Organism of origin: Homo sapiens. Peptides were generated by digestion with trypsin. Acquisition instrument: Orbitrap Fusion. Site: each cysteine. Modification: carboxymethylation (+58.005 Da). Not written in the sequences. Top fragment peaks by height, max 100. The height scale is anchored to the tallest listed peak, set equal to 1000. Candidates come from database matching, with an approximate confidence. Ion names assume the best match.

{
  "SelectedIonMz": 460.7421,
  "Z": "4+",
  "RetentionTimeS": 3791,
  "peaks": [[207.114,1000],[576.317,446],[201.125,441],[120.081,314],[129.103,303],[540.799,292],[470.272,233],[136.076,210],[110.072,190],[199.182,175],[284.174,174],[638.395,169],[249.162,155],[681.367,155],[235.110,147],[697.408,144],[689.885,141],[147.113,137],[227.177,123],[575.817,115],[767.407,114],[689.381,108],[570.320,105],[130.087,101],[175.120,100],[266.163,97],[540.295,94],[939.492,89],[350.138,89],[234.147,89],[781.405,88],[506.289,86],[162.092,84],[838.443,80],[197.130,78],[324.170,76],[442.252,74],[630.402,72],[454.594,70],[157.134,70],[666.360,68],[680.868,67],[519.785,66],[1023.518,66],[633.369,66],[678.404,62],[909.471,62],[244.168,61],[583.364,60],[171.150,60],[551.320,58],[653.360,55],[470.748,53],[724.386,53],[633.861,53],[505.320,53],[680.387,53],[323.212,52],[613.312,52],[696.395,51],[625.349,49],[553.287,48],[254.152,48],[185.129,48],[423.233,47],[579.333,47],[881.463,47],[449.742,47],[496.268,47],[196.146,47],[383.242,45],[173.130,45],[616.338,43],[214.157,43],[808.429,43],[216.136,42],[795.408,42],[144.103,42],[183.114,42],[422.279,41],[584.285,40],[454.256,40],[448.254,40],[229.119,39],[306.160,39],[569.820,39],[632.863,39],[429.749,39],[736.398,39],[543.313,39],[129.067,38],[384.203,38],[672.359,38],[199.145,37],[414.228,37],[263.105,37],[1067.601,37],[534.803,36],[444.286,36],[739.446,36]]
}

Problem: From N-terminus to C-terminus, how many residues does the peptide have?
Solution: A total of 18 residues.

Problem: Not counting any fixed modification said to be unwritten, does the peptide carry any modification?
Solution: No, nothing to report.

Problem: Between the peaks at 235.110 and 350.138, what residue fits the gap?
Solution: A residue mass of 115.027, that of aspartate (D), matches the observed gap of 115.028.

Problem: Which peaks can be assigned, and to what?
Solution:
- 147.113: y1
- 284.174: y2
- 383.242: y3
- 470.272: y4
- 583.364: y5
- 697.408: y6
- 689.381: y14 2+
- 235.110: b2
- 350.138: b3
- 129.103: y1-H2O
- 130.087: y1-NH3
- 266.163: y2-H2O
- 680.387: y6-NH3
- 808.429: y7-NH3
- 680.868: y14-NH3 2+
- 470.748: b10-H2O 2+
- 207.114: a2
- 306.160: int(SVH-H2O)
- 324.170: int(SVH)
- 110.072: imm(H)
- 120.081: imm(F)
- 689.885: y14 2+ isotope

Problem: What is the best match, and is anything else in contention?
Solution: {"SFDLGRPGGAGQNISVHK": 0.99}

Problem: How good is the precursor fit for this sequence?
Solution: Error +0.3 ppm vs. calculated m/z 460.7420.

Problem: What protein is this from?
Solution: Cytospin-B (SPECC1, Q5M775), residues 826 to 843.

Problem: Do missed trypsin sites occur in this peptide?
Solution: The peptide contains none.